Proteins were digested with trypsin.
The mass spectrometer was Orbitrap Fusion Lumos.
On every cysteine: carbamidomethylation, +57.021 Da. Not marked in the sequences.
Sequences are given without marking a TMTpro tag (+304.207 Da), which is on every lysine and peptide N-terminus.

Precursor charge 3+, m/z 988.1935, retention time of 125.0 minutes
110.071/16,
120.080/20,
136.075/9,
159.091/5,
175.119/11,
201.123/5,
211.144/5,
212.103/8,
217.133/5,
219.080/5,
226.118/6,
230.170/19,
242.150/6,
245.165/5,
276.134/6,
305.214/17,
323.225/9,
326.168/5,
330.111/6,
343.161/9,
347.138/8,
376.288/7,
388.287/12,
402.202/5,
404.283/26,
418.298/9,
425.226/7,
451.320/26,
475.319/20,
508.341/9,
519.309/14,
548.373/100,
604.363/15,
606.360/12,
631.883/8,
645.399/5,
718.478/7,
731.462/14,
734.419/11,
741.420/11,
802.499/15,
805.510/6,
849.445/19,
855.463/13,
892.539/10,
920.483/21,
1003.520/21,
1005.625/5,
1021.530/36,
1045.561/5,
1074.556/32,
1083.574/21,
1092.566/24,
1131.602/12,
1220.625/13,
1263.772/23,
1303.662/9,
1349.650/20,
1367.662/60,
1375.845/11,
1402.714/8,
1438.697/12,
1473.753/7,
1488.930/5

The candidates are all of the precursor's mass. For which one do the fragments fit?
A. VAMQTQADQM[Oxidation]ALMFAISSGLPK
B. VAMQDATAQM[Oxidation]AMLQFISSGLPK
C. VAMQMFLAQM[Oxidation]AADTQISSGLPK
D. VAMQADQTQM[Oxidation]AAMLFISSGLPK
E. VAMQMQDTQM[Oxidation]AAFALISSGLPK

Choose B, VAMQDATAQM[Oxidation]AMLQFISSGLPK. Tally of matched b and y ions: 10 for A, 17 for B, 10 for C, 11 for D and 10 for E.

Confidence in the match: good, 95%
Ion assignments:
120.080 imm F
201.123 IS internal
211.144 LP internal
219.080 M[Oxidation]A internal
242.150 LQ internal
276.134 QF internal
305.214 tag ion
347.138 AQM[Oxidation] internal
376.288 a1
404.283 b1
451.320 y1
475.319 b2
548.373 y2
606.360 b3
718.478 y4
734.419 b4
805.510 y5
849.445 b5
892.539 y6
920.483 b6
1003.520 b7-H2O
1005.625 y7
1021.530 b7
1074.556 b8-H2O
1092.566 b8
1220.625 b9
1303.662 b10-CH4SO
1349.650 b10-H2O
1367.662 b10
1438.697 b11